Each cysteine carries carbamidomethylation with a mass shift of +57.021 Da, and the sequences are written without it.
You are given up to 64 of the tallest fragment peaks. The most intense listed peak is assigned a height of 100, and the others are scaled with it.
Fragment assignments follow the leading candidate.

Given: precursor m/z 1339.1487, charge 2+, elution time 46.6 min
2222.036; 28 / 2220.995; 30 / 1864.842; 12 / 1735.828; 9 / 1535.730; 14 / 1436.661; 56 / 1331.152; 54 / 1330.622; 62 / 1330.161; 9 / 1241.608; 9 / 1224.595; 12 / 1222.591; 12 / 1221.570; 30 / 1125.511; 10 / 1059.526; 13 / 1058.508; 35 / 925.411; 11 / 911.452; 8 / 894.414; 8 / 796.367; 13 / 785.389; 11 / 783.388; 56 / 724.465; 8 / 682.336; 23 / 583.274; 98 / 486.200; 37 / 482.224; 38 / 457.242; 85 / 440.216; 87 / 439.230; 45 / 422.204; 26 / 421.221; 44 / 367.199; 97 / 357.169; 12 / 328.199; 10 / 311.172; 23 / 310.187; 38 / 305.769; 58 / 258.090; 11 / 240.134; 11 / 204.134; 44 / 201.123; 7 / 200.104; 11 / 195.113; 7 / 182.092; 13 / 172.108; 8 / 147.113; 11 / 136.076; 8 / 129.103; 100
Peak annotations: 147.113: y1, 204.134: y2, 367.199: y3, 482.224: y4, 583.274: y5, 682.336: y6, 783.388: y7, 911.452: y8, 1058.508: y9, 1221.570: y10, 1436.661: y12, 1535.730: y13, 1735.828: y15, 200.104: b2, 328.199: b3, 457.242: b4, 1241.608: b11, 129.103: y1-H2O, 894.414: y8-NH3, 182.092: b2-H2O, 310.187: b3-H2O, 311.172: b3-NH3, 439.230: b4-H2O, 440.216: b4-NH3, 796.367: b7-NH3, 925.411: b8-NH3, 1125.511: b10-NH3, 1224.595: b11-NH3, 172.108: a2, 1330.161: precursor-H2O^2, 1330.622: precursor-NH3^2, 201.123: SL internal, 258.090: PC internal, 486.200: EPCV internal, 136.076: imm Y
Ranked matches: {"QAKEPCVESLVSQYFQTVTDYGK": "near certain"}
Modified residues: only the fixed ones
Theoretical neutral mass: 2676.2741 Da
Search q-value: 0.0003
Protein match: Apolipoprotein A-II (APOA2, P02652)
Protein positions: 24-46
Measured neutral mass: 2676.283 Da
Residues whose order the peaks leave open: Q1-A2, P5-E8, S9-L10, S12-Q13

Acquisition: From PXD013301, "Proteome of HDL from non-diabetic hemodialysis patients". This one is from Homo sapiens. For digestion, trypsin was used. The mass spectrometer was Q Exactive.